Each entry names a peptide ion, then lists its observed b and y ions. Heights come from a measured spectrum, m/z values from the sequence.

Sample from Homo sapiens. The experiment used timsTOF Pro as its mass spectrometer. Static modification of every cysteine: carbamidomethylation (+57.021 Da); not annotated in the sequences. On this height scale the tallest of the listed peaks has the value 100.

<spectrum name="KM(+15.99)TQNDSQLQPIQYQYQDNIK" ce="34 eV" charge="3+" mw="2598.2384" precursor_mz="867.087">
<mz>374.240 411.177 454.727 475.206 489.267 505.244 531.748 536.259 595.777 600.288 617.325 619.287 644.304 700.846 705.357 734.314 764.875 769.386 780.389 821.346 846.406 908.447 910.436 949.404 1048.008 1055.997 1062.488 1071.510 1113.510 1190.547 1199.569 1227.074 1409.706</mz>
<rel>35.2 29.5 41.5 38.6 28.4 39.2 40.9 20.5 100.0 44.9 25.6 14.8 31.2 59.7 65.9 35.8 51.7 51.7 55.1 19.3 19.9 19.9 8.0 35.2 34.1 17.0 26.1 36.9 26.7 26.1 31.8 39.8 12.5</rel>
<ion>"y(3)" "b(7)++" "y(7)++" "b(8)++" "y(4)" "b(4)" "b(9)++" "y(8)++" "b(10)++" "y(9)++" "y(5)" "b(5)" "b(11)++" "b(12)++" "y(11)++" "b(6)" "b(13)++" "y(12)++" "y(6)" "b(7)" "b(14)++" "y(7)" "b(15)++" "b(8)" "y(17)++" "b(17)++" "b(9)" "y(8)" "b(18)++" "b(10)" "y(9)" "b(20)++" "y(11)"</ion>
</spectrum>

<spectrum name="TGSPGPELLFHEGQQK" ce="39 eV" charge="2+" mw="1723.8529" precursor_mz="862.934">
<mz>400.183 403.230 460.251 589.294 626.278 726.353 739.362 852.446 873.421 986.505 999.515 1099.589 1322.638 1325.685 1382.706 1479.759</mz>
<rel>65.5 59.8 40.2 100.0 81.6 57.5 83.9 44.8 12.6 34.5 13.8 65.5 29.9 57.5 65.5 12.6</rel>
<ion>"b(5)" "y(3)" "y(4)" "y(5)" "b(7)" "y(6)" "b(8)" "b(9)" "y(7)" "y(8)" "b(10)" "y(9)" "b(13)" "y(11)" "y(12)" "y(13)"</ion>
</spectrum>

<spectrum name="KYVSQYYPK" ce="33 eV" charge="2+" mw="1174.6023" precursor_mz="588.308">
<mz>244.166 292.166 391.234 407.229 570.292 606.325 698.351 769.388 785.383 884.451 932.451 1029.504 1047.515</mz>
<rel>63.2 54.0 90.8 75.9 97.7 46.0 28.7 79.3 100.0 88.5 51.7 12.6 79.3</rel>
<ion>"y(2)" "b(2)" "b(3)" "y(3)" "y(4)" "b(5)" "y(5)" "b(6)" "y(6)" "y(7)" "b(7)" "b(8)" "y(8)"</ion>
</spectrum>

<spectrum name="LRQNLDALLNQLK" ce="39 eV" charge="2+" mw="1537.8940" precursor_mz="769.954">
<mz>260.197 270.192 388.255 502.298 512.294 615.382 625.378 740.405 799.504 811.442 914.531 924.526 1037.610 1151.653 1392.796</mz>
<rel>52.3 43.1 100.0 78.0 35.8 28.4 23.9 82.6 31.2 33.9 20.2 25.7 19.3 52.3 11.0</rel>
<ion>"y(2)" "b(2)" "y(3)" "y(4)" "b(4)" "y(5)" "b(5)" "b(6)" "y(7)" "b(7)" "y(8)" "b(8)" "b(9)" "b(10)" "b(12)"</ion>
</spectrum>

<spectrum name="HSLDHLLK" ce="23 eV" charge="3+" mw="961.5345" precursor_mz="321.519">
<mz>225.098 295.638 338.182 453.209 510.340 590.268 625.367</mz>
<rel>49.1 100.0 30.3 84.8 59.8 58.9 20.5</rel>
<ion>"b(2)" "b(5)++" "b(3)" "b(4)" "y(4)" "b(5)" "y(5)"</ion>
</spectrum>

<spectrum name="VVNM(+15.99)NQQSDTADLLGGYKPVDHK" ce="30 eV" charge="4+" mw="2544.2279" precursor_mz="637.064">
<mz>284.172 313.187 399.199 443.743 460.222 472.253 498.267 500.764 557.306 574.265 595.320 613.848 671.362 702.324 706.880 723.415 757.404 814.918 830.383 858.434 886.478 917.415 922.463 943.500 1000.521 1032.442 1113.605 1226.689</mz>
<rel>42.5 31.4 17.0 43.1 65.4 35.3 43.1 43.8 52.9 37.9 44.4 43.8 37.3 73.9 49.7 18.3 100.0 34.0 15.7 52.3 7.8 35.3 38.6 22.2 17.7 46.4 6.5 13.1</rel>
<ion>"y(2)" "b(3)" "y(3)" "y(7)++" "b(4)" "y(8)++" "y(4)" "y(9)++" "y(10)++" "b(5)" "y(5)" "y(11)++" "y(12)++" "b(6)" "y(13)++" "y(6)" "y(14)++" "y(15)++" "b(7)" "y(16)++" "y(7)" "b(8)" "y(17)++" "y(8)" "y(9)" "b(9)" "y(10)" "y(11)"</ion>
</spectrum>

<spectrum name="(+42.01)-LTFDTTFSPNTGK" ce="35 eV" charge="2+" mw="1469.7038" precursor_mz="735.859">
<mz>257.150 419.225 516.278 519.245 603.310 620.293 750.378 851.426 952.473 955.441 1067.500 1214.569 1315.616</mz>
<rel>42.1 20.6 36.5 48.6 48.6 35.5 100.0 86.9 49.5 41.1 65.4 42.1 20.6</rel>
<ion>"b(2)" "y(4)" "y(5)" "b(4)" "y(6)" "b(5)" "y(7)" "y(8)" "y(9)" "b(8)" "y(10)" "y(11)" "y(12)"</ion>
</spectrum>

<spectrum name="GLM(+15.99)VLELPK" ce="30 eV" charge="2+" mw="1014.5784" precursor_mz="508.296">
<mz>244.166 318.148 357.250 417.217 486.292 599.376 659.343 698.445 845.480</mz>
<rel>88.5 41.2 45.9 65.5 56.1 66.9 37.2 100.0 47.3</rel>
<ion>"y(2)" "b(3)" "y(3)" "b(4)" "y(4)" "y(5)" "b(6)" "y(6)" "y(7)"</ion>
</spectrum>

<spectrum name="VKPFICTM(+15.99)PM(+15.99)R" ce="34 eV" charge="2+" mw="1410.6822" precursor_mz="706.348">
<mz>566.242 667.290 827.321 940.405 1087.473 1090.542 1184.526</mz>
<rel>100.0 42.3 80.3 64.8 14.1 84.5 74.7</rel>
<ion>"y(4)" "y(5)" "y(6)" "y(7)" "y(8)" "b(9)" "y(9)"</ion>
</spectrum>

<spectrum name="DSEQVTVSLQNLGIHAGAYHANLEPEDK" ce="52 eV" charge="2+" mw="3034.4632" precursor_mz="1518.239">
<mz>488.235 559.236 617.278 730.362 759.352 959.468 1052.501 1314.654</mz>
<rel>14.7 33.3 100.0 57.3 57.3 33.3 28.0 61.3</rel>
<ion>"y(4)" "b(5)" "y(5)" "y(6)" "b(7)" "b(9)" "y(9)" "b(12)"</ion>
</spectrum>

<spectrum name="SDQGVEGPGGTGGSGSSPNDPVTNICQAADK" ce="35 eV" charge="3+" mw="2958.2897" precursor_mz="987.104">
<mz>262.140 333.177 388.146 404.214 460.219 487.215 510.743 532.273 608.803 616.257 666.317 673.279 692.303 770.332 771.865 805.387 815.380 827.353 858.896 884.374 887.407 919.430 959.434 985.422 987.945 1020.478 1042.444 1066.979 1172.527 1186.497 1216.599 1237.048 1243.519 1330.551 1417.583 1542.722</mz>
<rel>19.5 51.6 49.2 36.7 43.8 71.9 54.7 18.0 43.8 46.9 29.7 44.5 57.8 41.4 100.0 8.6 35.2 40.6 39.1 54.7 39.8 35.2 39.1 38.3 57.0 69.5 43.8 18.0 76.6 36.7 25.0 37.5 54.7 22.7 25.0 36.7</rel>
<ion>"y(2)" "y(3)" "b(4)" "y(4)" "y(8)++" "b(5)" "y(9)++" "y(5)" "y(11)++" "b(6)" "y(12)++" "b(7)" "y(6)" "b(8)" "y(14)++" "y(7)" "y(15)++" "b(9)" "y(16)++" "b(10)" "y(17)++" "y(8)" "y(19)++" "b(11)" "y(20)++" "y(9)" "b(12)" "y(22)++" "y(25)++" "b(14)" "y(11)" "y(26)++" "b(15)" "b(16)" "b(17)" "y(14)"</ion>
</spectrum>

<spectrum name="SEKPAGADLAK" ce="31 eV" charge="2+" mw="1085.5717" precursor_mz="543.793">
<mz>331.234 442.230 446.261 517.298 574.320 645.357 742.409 756.352 870.504</mz>
<rel>16.7 52.6 34.6 21.2 14.1 19.9 100.0 9.0 28.2</rel>
<ion>"y(3)" "b(4)" "y(4)" "y(5)" "y(6)" "y(7)" "y(8)" "b(8)" "y(9)"</ion>
</spectrum>

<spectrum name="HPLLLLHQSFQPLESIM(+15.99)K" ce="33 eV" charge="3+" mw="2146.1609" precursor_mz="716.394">
<mz>235.119 294.148 407.232 412.761 417.225 461.287 476.790 494.264 520.306 574.371 593.840 623.307 657.870 687.455 730.864 736.391 762.938 787.406 824.514 827.459 833.444 843.948 870.975 957.032 961.502 1001.035 1005.558 1108.571 1195.603 1314.732 1323.661</mz>
<rel>31.8 53.4 27.0 65.5 39.2 50.0 98.6 56.7 58.1 50.0 29.1 27.0 100.0 55.4 42.6 43.9 60.2 35.1 51.4 33.8 72.9 29.1 32.4 27.0 33.1 34.4 48.7 17.6 15.5 29.7 8.8</rel>
<ion>"b(2)" "y(2)" "y(3)" "b(7)++" "y(7)++" "b(4)" "b(8)++" "y(4)" "b(9)++" "b(5)" "b(10)++" "y(5)" "b(11)++" "b(6)" "y(12)++" "y(6)" "b(13)++" "y(13)++" "b(7)" "b(14)++" "y(7)" "y(14)++" "b(15)++" "y(16)++" "y(8)" "b(17)++" "y(17)++" "y(9)" "y(10)" "b(11)" "y(11)"</ion>
</spectrum>

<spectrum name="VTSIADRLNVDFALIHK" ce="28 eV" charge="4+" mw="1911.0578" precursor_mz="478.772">
<mz>284.172 364.726 397.256 510.340 581.377 663.388 720.902 728.445 743.405 756.420 812.962 814.954 843.472 942.541 970.532</mz>
<rel>32.6 65.1 63.6 52.0 43.4 50.4 41.9 45.0 47.3 100.0 52.7 33.3 32.6 37.2 41.1</rel>
<ion>"y(2)" "y(6)++" "y(3)" "y(4)" "y(5)" "y(11)++" "y(12)++" "y(6)" "b(7)" "y(13)++" "y(14)++" "b(15)++" "y(7)" "y(8)" "b(9)"</ion>
</spectrum>